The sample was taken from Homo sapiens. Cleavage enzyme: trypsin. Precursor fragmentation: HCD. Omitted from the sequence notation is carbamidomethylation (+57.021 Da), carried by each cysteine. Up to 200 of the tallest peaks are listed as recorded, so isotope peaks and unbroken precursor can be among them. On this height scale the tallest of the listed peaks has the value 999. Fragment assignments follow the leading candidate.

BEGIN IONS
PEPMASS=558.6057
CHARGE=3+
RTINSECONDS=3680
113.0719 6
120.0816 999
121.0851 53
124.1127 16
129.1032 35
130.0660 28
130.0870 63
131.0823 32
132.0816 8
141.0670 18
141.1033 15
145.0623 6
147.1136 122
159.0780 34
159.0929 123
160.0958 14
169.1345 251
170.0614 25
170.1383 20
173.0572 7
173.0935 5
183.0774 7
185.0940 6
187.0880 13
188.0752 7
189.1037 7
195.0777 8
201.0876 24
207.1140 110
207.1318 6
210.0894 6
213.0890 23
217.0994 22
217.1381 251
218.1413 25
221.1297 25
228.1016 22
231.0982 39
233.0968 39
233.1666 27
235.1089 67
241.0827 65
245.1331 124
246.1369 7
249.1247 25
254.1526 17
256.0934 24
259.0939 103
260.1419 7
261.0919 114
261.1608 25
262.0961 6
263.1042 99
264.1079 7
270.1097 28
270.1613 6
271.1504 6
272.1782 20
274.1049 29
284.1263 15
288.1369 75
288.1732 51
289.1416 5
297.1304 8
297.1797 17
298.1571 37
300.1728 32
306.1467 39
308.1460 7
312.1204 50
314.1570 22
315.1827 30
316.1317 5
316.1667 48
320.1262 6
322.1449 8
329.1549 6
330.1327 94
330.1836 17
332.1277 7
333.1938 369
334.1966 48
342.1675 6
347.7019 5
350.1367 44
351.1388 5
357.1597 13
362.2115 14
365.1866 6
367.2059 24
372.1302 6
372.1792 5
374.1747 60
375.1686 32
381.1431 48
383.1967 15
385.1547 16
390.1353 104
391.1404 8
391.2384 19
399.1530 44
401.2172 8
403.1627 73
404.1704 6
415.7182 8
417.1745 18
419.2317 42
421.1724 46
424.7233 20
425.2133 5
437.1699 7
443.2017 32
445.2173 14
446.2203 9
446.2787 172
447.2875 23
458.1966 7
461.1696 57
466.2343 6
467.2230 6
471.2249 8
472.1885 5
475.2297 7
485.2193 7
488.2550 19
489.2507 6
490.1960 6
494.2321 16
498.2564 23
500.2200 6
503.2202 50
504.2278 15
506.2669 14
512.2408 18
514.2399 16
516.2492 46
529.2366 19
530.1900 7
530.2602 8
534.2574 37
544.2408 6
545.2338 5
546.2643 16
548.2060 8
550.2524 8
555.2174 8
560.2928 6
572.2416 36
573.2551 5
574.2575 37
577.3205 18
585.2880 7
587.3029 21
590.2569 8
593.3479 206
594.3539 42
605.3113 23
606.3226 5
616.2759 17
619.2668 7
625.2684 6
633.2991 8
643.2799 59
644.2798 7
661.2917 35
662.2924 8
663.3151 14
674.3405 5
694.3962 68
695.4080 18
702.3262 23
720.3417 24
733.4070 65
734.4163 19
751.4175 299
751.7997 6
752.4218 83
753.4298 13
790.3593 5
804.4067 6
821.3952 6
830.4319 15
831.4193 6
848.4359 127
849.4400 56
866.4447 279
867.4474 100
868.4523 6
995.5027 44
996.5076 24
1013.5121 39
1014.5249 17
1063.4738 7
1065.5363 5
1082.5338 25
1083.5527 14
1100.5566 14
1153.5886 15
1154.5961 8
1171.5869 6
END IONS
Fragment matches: 147.1136 -> y1 | 333.1938 -> y2 | 446.2787 -> y3 | 593.3479 -> y4 | 297.1797 -> y4^2 | 694.3962 -> y5 | 347.7019 -> y5^2 | 751.4175 -> y6 | 866.4447 -> y7 | 1013.5121 -> y8 | 1100.5566 -> y9 | 1171.5869 -> y10 | 245.1331 -> b2 | 374.1747 -> b3 | 503.2202 -> b4 | 574.2575 -> b5 | 661.2917 -> b6 | 129.1032 -> y1-H2O | 130.0870 -> y1-NH3 | 315.1827 -> y2-H2O | 316.1667 -> y2-NH3 | 733.4070 -> y6-H2O | 367.2059 -> y6-H2O^2 | 848.4359 -> y7-H2O | 424.7233 -> y7-H2O^2 | 425.2133 -> y7-NH3^2 | 995.5027 -> y8-H2O | 498.2564 -> y8-H2O^2 | 1082.5338 -> y9-H2O | 643.2799 -> b6-H2O | 217.1381 -> a2 | 546.2643 -> a5 | 633.2991 -> a6 | 131.0823 -> AS-CO internal | 141.0670 -> AS-H2O internal | 145.0623 -> DG-CO internal | 159.0780 -> AS internal | 173.0572 -> DG internal | 173.0935 -> EA-CO internal | 183.0774 -> EA-H2O internal | 201.0876 -> EA internal | 207.1140 -> SF-CO internal | 217.0994 -> SF-H2O internal | 221.1297 -> TF-CO internal | 231.0982 -> EE-CO internal | 233.0968 -> ME-CO internal | 233.1666 -> FL-CO internal | 235.1089 -> SF internal | 241.0827 -> EE-H2O internal | 249.1247 -> TF internal | 256.0934 -> DGT-H2O internal | 259.0939 -> EE internal | 261.0919 -> ME internal | 261.1608 -> FL internal | 263.1042 -> FD internal | 272.1782 -> LW-CO internal | 274.1049 -> DGT internal | 288.1369 -> ASF-H2O internal | 300.1728 -> LW internal | 306.1467 -> ASF internal | 312.1204 -> EEA-H2O internal | 320.1262 -> FDG internal | 330.1327 -> EEA internal | 332.1277 -> SFD-H2O internal | 350.1367 -> SFD internal | 362.2115 -> TFL internal | 390.1353 -> MEE internal | 419.2317 -> GTFL internal | 421.1724 -> ASFD internal | 461.1696 -> MEEA internal | 120.0816 -> imm(F) | 159.0929 -> imm(W) | 121.0851 -> imm(F) isotope | 160.0958 -> imm(W) isotope | 218.1413 -> a2 isotope | 246.1369 -> b2 isotope | 262.0961 -> ME internal isotope | 264.1079 -> FD internal isotope | 289.1416 -> ASF-H2O internal isotope | 334.1966 -> y2 isotope | 351.1388 -> SFD internal isotope | 391.1404 -> MEE internal isotope | 504.2278 -> b4 isotope | 594.3539 -> y4 isotope | 644.2798 -> b6-H2O isotope | 662.2924 -> b6 isotope | 734.4163 -> y6-H2O isotope | 752.4218 -> y6 isotope | 753.4298 -> y6 2nd isotope | 849.4400 -> y7-H2O isotope | 867.4474 -> y7 isotope | 868.4523 -> y7 2nd isotope | 996.5076 -> y8-H2O isotope
Rank 1: LMEEASFDGTFLWK
Conf.: 0.99
Mods: none | Chemical formula: C78H112N16O23S | Intensity explained: 77% | Cleavages seen: 12 of 13 | Protein match: TNF receptor-associated factor 1 (TRAF1, Q13077) | Protein positions: 259-272 | Precursor neutral mass: 1672.795 Da | Order not shown by the fragments: L1-M2